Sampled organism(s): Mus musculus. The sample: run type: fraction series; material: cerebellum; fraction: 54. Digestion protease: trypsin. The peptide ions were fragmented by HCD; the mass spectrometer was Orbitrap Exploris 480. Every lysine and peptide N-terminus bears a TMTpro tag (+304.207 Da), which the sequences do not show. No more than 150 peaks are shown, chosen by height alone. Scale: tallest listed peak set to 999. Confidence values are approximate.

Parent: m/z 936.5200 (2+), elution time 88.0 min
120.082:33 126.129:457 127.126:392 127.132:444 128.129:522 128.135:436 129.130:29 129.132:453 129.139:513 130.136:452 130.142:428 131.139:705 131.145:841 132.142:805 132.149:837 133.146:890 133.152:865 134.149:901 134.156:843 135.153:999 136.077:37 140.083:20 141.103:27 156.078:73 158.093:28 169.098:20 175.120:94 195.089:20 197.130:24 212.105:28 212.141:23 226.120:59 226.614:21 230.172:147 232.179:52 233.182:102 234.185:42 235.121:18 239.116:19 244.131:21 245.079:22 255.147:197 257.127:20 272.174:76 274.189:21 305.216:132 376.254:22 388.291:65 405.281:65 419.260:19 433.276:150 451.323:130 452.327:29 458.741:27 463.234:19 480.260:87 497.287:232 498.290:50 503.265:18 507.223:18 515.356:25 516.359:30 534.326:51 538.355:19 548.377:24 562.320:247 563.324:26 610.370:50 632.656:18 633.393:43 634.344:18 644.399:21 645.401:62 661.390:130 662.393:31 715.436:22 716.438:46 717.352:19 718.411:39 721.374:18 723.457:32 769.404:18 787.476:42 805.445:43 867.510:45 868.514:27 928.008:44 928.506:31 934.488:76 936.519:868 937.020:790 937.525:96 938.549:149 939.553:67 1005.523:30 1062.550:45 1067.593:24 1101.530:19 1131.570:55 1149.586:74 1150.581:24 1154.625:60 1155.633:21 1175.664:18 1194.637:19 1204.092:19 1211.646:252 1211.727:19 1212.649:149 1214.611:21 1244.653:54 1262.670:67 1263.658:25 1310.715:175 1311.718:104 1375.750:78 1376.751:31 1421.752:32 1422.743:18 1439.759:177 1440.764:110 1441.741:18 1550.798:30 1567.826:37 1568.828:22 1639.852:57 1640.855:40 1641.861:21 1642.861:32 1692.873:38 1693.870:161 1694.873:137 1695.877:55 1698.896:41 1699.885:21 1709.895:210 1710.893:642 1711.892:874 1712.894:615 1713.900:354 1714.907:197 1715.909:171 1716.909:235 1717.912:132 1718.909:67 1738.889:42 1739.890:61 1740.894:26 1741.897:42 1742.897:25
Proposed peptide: QEVGSEAGSLLPQPR (almost certain, 99%)
Formula: C74[13C]7H135N21[15N]2O27
Calculated mass: 1871.0073 Da
Share of listed intensity explained: 74%
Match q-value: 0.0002
Measured neutral mass: 1871.025 Da
Ions assigned: y1+ 175.120, y2+ 272.174, y4+ 497.287, y5+ 610.370, y6+ 723.457, y8+ 867.510, y9+ 938.549, y10+ 1067.593, y11+ 1154.625, y12+ 1211.646, y13+ 1310.715, y14+ 1439.759, b1+ 433.276, b2+ 562.320, b3+ 661.390, b4+ 718.411, b5+ 805.445, b6+ 934.488, b7+ 1005.523, b8+ 1062.550, b9+ 1149.586, b10+ 1262.670, b11+ 1375.750, y1-NH3+ 158.093, y2-NH3+ 255.147, y4-NH3+ 480.260, y14-H2O+ 1421.752, b9-H2O+ 1131.570, b10-H2O+ 1244.653, a1+ 405.281, a2+ 534.326, a3+ 633.393, prec-NH3++ 928.008, prec++ 936.519, internal-PQ 226.120, internal-VGS 244.131, tag ion 305.216, reporter ion 126.129, reporter ion 127.126, reporter ion 127.132, reporter ion 128.129, reporter ion 128.135, reporter ion 129.130, reporter ion 129.132, reporter ion 129.139, reporter ion 130.136, reporter ion 130.142, reporter ion 131.139, reporter ion 131.145, reporter ion 132.142, reporter ion 132.149, reporter ion 133.146, reporter ion 133.152, reporter ion 134.149, reporter ion 134.156, reporter ion 135.153, y4+ isotope 498.290, b2+ isotope 563.324, b3+ isotope 662.393, y8+ isotope 868.514, prec-NH3++ isotope 928.506, prec++ isotope 937.020, prec++ 2nd isotope 937.525, y9+ isotope 939.553, b9+ isotope 1150.581, y11+ isotope 1155.633, y12+ isotope 1212.649, y13+ isotope 1311.718, b11+ isotope 1376.751, y14-H2O+ isotope 1422.743, y14+ isotope 1440.764